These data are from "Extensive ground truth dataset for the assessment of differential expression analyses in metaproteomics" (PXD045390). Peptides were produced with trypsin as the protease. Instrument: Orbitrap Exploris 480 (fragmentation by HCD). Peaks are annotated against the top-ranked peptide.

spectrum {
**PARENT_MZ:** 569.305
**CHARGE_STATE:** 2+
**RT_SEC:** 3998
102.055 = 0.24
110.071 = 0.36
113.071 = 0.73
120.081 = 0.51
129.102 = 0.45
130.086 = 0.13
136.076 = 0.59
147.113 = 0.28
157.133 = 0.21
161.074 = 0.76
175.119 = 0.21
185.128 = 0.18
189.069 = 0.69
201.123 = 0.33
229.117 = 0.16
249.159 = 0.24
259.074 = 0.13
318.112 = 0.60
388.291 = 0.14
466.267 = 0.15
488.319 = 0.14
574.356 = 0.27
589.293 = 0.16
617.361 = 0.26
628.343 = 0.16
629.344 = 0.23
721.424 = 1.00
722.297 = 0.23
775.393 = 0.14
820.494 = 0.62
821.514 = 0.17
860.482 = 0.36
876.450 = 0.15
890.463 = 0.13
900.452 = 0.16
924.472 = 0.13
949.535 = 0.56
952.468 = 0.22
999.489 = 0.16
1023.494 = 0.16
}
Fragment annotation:
y1 +K	147.11
y3 +LK	388.29
y5 +AD	574.36
y6 +F	721.42
y7 +V	820.49
y8 +E	949.54
b2 +GM	189.07
b3 +E	318.11
y1-H2O	129.10
y1-NH3	130.09
y8-H2O++	466.27
a2	161.07
int. EV-CO	201.12
int. EV	229.12
Imm-E	102.06
Imm-F	120.08
Top candidate: GMEVFADLKK
ID confidence: 99%
Close rivals: nothing close
Mods: none | Formula: C51H84N12O15S | Calculated mass: 1136.5900 Da | Backbone bonds with an ion: 6 of 9 | Neutral mass: 1136.595 Da | Order not fixed by the main ion series: G1-M2, A6-D7, L8-K9